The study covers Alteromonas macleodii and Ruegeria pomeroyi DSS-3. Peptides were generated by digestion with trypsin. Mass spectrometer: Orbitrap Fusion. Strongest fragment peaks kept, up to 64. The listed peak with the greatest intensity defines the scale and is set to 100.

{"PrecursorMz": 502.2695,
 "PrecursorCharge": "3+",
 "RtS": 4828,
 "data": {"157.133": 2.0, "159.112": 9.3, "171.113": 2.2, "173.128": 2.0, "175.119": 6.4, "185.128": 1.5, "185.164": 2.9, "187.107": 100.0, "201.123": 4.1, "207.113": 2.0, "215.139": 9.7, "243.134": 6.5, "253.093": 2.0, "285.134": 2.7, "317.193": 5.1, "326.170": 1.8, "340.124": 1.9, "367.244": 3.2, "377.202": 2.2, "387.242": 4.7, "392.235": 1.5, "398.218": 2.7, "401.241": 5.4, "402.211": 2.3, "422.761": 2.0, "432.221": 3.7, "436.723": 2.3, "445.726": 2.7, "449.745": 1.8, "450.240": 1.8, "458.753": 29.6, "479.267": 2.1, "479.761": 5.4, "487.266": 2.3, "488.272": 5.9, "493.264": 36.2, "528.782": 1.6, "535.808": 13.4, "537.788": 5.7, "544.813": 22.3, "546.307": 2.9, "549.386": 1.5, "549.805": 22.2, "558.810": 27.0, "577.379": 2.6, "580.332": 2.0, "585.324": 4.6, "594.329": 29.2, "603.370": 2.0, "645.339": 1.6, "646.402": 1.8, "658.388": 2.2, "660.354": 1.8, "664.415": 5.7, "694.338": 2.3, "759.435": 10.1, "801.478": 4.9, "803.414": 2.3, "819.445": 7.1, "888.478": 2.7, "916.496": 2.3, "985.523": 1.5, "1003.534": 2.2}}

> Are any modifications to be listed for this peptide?
None to report.

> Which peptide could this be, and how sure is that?
- LPRPLSHDSLAMPA: confident, 99%

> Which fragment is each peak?
y2+ = 187.107, b9-H2O++ = 493.264, b8++ = 458.753, b11++ = 594.329, b10++ = 558.810, b10-H2O++ = 549.805, b3-H2O++ = 175.119, b6+ = 664.415, b7++ = 401.241, b7+ = 801.478, b11-H2O++ = 585.324, internal-LS = 201.123, y12+++ = 432.221, b3+ = 367.244, b5+ = 577.379, b8+ = 916.496, b9+ = 1003.534, internal-HD = 253.093, internal-LS-CO = 173.128, internal-LA-CO = 157.133, internal-SHD = 340.124, b8-NH3++ = 450.240, b8-H2O++ = 449.745, b6-H2O+ = 646.402, a5+ = 549.386, b7-H2O++ = 392.235, internal-LA = 185.128, b9-H2O+ = 985.523